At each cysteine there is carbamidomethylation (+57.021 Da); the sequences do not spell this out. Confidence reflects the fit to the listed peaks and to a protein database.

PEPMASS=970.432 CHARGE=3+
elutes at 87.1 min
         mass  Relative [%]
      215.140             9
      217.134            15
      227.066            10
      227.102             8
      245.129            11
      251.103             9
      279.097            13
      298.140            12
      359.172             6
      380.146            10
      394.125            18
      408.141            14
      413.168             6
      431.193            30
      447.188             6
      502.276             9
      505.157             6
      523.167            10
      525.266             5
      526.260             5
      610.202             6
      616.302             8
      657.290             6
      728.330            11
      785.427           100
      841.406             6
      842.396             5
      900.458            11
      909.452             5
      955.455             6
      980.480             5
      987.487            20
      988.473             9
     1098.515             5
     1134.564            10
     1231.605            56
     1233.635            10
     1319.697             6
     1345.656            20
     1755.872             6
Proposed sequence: [Acetyl]-SDYDSNPFADPEAINPFSDPSVQQAR
How sure: 0.90
Molecular formula: C126H181N33O47
Theoretical neutral mass: 2908.2788 Da
Share of listed intensity explained: 84%
Bond coverage: 11 of 25
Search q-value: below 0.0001
Organism: Dreissena polymorpha
Neutral mass: 2908.274 Da
Order taken from the database: S1-Y3, N6-D10, P11-I14, P20-V22, Q23-R26
Annotated peaks:
- int. PF-CO, 217.134
- b2-H2O, 227.066
- int. PE, 227.102
- int. PF, 245.129
- int. DY-CO, 251.103
- int. DY, 279.097
- int. PEA, 298.140
- int. NPF, 359.172
- a3, 380.146
- int. DYD, 394.125
- b3, 408.141
- int. ADPE, 413.168
- int. PFAD, 431.193
- int. PFSD, 447.188
- y4, 502.276
- b4-H2O, 505.157
- b4, 523.167
- int. PEAIN, 525.266
- b5, 610.202
- y11++, 616.302
- int. PFADPE, 657.290
- y7, 785.427
- y8, 900.458
- y9, 987.487
- y10, 1134.564
- y11, 1231.605
- y12, 1345.656
- y16, 1755.872

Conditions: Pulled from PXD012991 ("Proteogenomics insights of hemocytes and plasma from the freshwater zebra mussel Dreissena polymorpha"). The origin of the sample is Dreissena polymorpha. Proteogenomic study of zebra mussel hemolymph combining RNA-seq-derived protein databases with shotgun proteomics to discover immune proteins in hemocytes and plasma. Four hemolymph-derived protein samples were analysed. Protein digestion was performed with trypsin. Instrument for these spectra: Q Exactive.